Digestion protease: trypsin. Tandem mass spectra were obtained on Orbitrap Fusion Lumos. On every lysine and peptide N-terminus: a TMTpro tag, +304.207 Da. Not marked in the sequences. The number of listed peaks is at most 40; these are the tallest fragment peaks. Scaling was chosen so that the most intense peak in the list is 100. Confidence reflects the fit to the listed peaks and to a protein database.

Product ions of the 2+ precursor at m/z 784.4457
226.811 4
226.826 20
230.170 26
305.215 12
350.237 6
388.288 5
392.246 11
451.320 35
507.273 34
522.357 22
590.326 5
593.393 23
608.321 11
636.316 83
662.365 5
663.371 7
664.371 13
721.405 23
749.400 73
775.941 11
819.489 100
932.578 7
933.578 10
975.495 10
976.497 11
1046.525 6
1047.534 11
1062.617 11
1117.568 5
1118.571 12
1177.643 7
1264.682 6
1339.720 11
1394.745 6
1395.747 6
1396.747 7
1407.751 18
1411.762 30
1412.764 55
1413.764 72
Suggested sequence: SDEIPEAAK, 0.99
Mods: only the fixed ones; Error: +1.2 ppm; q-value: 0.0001; Order taken from the database: P5-E6
Peaks accounted for:
| m/z | ion |
|---|---|
| 819.489 | y5 |
| 636.316 | b3 |
| 749.400 | b4 |
| 451.320 | y1 |
| 507.273 | b2 |
| 721.405 | a4 |
| 593.393 | y3 |
| 522.357 | y2 |
| 305.215 | tag ion |
| 976.497 | b6 13C |
| 608.321 | a3 |
| 392.246 | b1 |
| 975.495 | b6 |
| 932.578 | y6 |
| 1046.525 | b7 |
| 1117.568 | b8 |